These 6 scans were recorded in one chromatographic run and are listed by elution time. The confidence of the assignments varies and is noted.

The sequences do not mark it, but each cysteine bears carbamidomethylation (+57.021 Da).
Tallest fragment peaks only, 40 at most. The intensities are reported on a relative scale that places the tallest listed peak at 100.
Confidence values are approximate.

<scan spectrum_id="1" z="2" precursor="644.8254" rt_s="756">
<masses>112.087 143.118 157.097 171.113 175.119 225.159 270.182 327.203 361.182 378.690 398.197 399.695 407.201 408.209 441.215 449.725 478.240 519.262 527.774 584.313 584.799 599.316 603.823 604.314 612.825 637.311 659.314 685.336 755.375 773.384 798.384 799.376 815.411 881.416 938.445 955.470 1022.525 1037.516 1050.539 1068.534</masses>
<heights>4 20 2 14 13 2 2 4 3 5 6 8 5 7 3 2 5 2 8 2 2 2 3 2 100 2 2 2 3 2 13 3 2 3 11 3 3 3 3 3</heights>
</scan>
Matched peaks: 175.119 y1 +R; 361.182 y3 +GE; 815.411 y7; 408.209 y7^2; 171.113 b2 +GI; 270.182 b3 +V; 327.203 b4 +G; 685.336 y6-NH3; 798.384 y7-NH3; 399.695 y7-NH3^2; 955.470 y9-CH4SO; 1050.539 b11-CH4SO; 143.118 a2; 612.825 p-CH4SO^2; 112.087 imm R-NH3
Candidates:
  GIVGM[+15.9949]P[+15.9949]GQRGER 75%
  another sequence or form 25%
Precursor neutral mass: 1287.636 Da

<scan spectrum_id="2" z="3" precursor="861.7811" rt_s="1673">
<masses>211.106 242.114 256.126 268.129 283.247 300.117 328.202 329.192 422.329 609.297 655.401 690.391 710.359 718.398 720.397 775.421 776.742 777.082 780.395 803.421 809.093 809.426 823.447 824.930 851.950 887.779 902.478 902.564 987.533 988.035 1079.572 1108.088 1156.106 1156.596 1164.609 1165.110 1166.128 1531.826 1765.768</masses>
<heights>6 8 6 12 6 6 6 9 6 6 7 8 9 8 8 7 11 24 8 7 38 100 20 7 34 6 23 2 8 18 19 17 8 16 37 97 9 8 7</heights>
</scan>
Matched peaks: 329.192 y3 +GPR; 655.401 y6 +GIR; 328.202 y6^2; 718.398 y15^2; 823.447 y17^2 +PP[+15.9949]; 851.950 y18^2 +G; 902.478 y19^2 +T; 987.533 y21^2 +GI; 1079.572 y23^2 +PS; 1108.088 y24^2 +G; 1164.609 y25^2 +P[+15.9949]; 776.742 y25^3; 809.093 y26^3 +P; 256.126 b3 +TGP; 780.395 b9; 1156.596 b26^2; 1531.826 y16-NH3; 1156.106 y25-NH3^2; 242.114 int. GPS; 268.129 int. GPP[+15.9949]; 777.082 y25^3 isotope; 809.426 y26^3 isotope; 988.035 y21^2 isotope; 1165.110 y25^2 isotope
Candidates:
  TGPP[+15.9949]GPSGITGPP[+15.9949]GPP[+15.9949]GAAGKEGIRGPR 35%
  another sequence or form 65%
Precursor neutral mass: 2582.321 Da

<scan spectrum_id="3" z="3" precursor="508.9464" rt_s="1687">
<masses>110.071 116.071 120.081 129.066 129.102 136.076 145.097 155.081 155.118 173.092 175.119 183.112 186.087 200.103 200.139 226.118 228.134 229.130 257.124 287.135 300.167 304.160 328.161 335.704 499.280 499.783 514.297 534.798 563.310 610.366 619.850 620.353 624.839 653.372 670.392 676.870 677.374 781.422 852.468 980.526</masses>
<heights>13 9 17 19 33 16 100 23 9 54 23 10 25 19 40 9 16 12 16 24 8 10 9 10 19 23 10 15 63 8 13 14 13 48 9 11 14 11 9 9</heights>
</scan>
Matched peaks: none made
Candidates: unidentified
Precursor neutral mass: 1523.817 Da

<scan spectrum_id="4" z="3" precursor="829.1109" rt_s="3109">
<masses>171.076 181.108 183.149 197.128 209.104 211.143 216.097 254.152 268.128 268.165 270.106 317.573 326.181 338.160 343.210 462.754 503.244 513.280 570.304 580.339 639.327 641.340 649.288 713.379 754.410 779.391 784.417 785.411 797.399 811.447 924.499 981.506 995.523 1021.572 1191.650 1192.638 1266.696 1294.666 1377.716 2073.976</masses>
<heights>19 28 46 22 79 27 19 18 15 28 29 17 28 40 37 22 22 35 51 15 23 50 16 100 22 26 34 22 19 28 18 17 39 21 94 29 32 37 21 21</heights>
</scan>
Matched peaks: 570.304 y6; 641.340 y7 +A; 754.410 y8 +I; 811.447 y9 +G; 1021.572 y11 +PL; 1191.650 y13 +P[+15.9949]G; 1377.716 y15 +GE; 513.280 b5; 924.499 b10; 462.754 b10^2; 995.523 b11 +A; 1294.666 b14 +LGE; 779.391 b8-NH3; 639.327 b14-NH3^2; 268.128 int. P[+15.9949]GP; 268.165 int. GPL
Candidates:
  GERGLP[+15.9949]GIAGALGEP[+15.9949]GPLGIAGPP[+15.9949]GAR 35%
  another sequence or form 65%
Precursor neutral mass: 2484.311 Da

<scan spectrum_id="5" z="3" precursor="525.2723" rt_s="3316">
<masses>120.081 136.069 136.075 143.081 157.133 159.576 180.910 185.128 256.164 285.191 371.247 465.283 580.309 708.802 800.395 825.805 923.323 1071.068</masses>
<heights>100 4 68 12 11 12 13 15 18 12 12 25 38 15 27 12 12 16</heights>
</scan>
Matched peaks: 465.283 y3 +LYR[+14.0157]; 580.309 y4 +D; 800.395 y6 +GY; 185.128 b2 +LA; 256.164 b3 +A; 157.133 a2; 143.081 int. AA; 120.081 imm F; 136.075 imm Y
Candidates:
  LAAAVSNFGYDLYR[+14.0157] 35%
  another sequence or form 65%
Precursor neutral mass: 1572.795 Da

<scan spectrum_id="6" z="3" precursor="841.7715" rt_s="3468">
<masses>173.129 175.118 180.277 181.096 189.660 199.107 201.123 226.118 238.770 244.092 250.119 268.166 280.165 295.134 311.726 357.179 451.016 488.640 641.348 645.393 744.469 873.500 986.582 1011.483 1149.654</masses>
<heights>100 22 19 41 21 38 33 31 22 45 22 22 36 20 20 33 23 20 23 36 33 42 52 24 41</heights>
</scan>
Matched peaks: 645.393 y5; 744.469 y6 +V; 873.500 y7 +E; 986.582 y8 +L; 1149.654 y9 +Y; 201.123 b2 +SI; 280.165 b3-H2O; 173.129 a2; 181.096 int. PT-H2O; 199.107 int. PT; 244.092 int. NE; 357.179 int. ENL
Candidates:
  SIPTVNENLENYYLEVNKLE[+14.0157]K 30%
  SIPTVNENLENYYLEVNK[+14.0157]LEK 10%
  another sequence or form 60%
Precursor neutral mass: 2522.293 Da

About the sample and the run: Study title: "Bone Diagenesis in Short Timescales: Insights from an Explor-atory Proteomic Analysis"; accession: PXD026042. Species of origin: Rattus rattus. Exploratory bottom-up proteomics of rat limb bones to see how post-mortem conditions affect bone protein decay over short forensic timescales. Whole carcasses and excised fleshed limbs were exposed on a plastic surface, and defleshed bones were buried in soil. Samples were retrieved at intervals over 28 weeks, with 0-week controls. Bone decalcified in 10% formic acid; the insoluble pellet was extracted with guanidine hydrochloride, buffer-exchanged, reduced, alkylated, trypsin-digested and C18-desalted; nanoLC-MS/MS on a Q Exactive Plus with a top-10 DDA method. Sample conditions: material: limb bone; extract: acid-insoluble guanidine hydrochloride extract. Proteins were subjected to digestion with trypsin.